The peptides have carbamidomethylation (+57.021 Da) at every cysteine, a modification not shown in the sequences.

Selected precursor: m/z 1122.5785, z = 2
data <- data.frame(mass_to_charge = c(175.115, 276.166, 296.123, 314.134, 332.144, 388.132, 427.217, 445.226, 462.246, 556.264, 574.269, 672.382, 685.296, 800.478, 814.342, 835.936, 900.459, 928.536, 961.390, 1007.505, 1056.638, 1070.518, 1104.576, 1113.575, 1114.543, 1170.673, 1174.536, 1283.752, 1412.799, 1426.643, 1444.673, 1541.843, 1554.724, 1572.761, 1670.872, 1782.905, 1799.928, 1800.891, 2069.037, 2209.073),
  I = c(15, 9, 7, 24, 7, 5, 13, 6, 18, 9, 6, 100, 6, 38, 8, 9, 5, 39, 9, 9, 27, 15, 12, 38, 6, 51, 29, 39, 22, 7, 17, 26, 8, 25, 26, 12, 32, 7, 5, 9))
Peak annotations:
  276.166 y(2)+
  462.246 y(3)+
  672.382 y(5)+
  800.478 y(6)+
  928.536 y(7)+
  1056.638 y(8)+
  1170.673 y(9)+
  1283.752 y(10)+
  1412.799 y(11)+
  1541.843 y(12)+
  1670.872 y(13)+
  835.936 y(13)++
  1799.928 y(14)+
  900.459 y(14)++
  332.144 b(3)+
  445.226 b(4)+
  574.269 b(5)+
  961.390 b(8)+
  1444.673 b(12)+
  1572.761 b(13)+
  1782.905 b(15)+
  314.134 b(3)-H2O+
  427.217 b(4)-H2O+
  556.264 b(5)-H2O+
  685.296 b(6)-H2O+
  814.342 b(7)-H2O+
  1426.643 b(12)-H2O+
  1113.575 precursor-H2O++
  388.132 int(EEE)
ID: ETTIEEEELNKQKPIWTR (prob. 99%)
PTMs: none
Calculated monoisotopic mass: 2243.1434 Da
Share of listed intensity explained: 84%
Bonds covered: 13 of 17
Source protein: Histidine kinase/HSP90-like ATPase domain-containing protein (SMACR_04445, A0A8S8ZWW4)
Residues: 261-278

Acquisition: Source organism: Sordaria macrospora. The sample: strain: R19027 (wild type); genotype: wild type; genome: PRJNA391581; material: mycelium; time: 7 days; medium: BMM liquid medium; method: trypsin digestion, pH 8. Protease used: trypsin.